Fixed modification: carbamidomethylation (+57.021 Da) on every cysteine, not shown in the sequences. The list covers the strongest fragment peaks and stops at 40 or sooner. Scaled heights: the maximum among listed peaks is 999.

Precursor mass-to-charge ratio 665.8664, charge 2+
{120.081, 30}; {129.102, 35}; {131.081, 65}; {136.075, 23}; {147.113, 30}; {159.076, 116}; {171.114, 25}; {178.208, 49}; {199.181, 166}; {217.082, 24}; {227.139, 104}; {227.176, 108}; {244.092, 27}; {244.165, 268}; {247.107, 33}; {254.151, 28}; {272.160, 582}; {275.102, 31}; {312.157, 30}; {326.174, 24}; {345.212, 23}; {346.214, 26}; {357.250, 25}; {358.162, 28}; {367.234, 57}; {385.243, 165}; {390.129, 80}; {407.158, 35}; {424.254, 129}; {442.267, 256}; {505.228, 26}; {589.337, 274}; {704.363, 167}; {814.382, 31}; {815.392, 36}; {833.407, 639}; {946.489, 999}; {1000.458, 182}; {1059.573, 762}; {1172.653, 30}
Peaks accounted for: 147.113 y1, 244.165 y2, 345.212 y3, 442.267 y4, 589.337 y5, 704.363 y6, 833.407 y7, 946.489 y8, 1059.573 y9, 1172.653 y10, 159.076 b2, 272.160 b3, 385.243 b4, 129.102 y1-H2O, 227.139 y2-NH3, 424.254 y4-H2O, 815.392 y7-H2O, 254.151 b3-H2O, 367.234 b4-H2O, 131.081 a2, 357.250 a4, 199.181 int IL-CO, 227.176 int IL, 358.162 int LED, 505.228 int LEDF, 120.081 F immonium
Match: SAILLEDFPTPK (confident)
PTMs: none; Formula: C62H99N13O19; Calculated monoisotopic mass: 1329.7180 Da; Mass error: +0.2 ppm; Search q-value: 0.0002; Species: Trichoplusia ni; Order taken from the database: S1-A2

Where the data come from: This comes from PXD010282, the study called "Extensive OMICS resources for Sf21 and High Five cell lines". Organisms in this study: Spodoptera frugiperda and Trichoplusia ni. Sample details: strain: High Five; material: cells; extract: tryptic peptides, high pH reversed-phase prefractionated; method: MaxQuant Andromeda peak list, HCD FTMS. Protease used: trypsin. These are deconvoluted peaks, so an ion of higher charge, the precursor included, can appear at its 1+ m/z.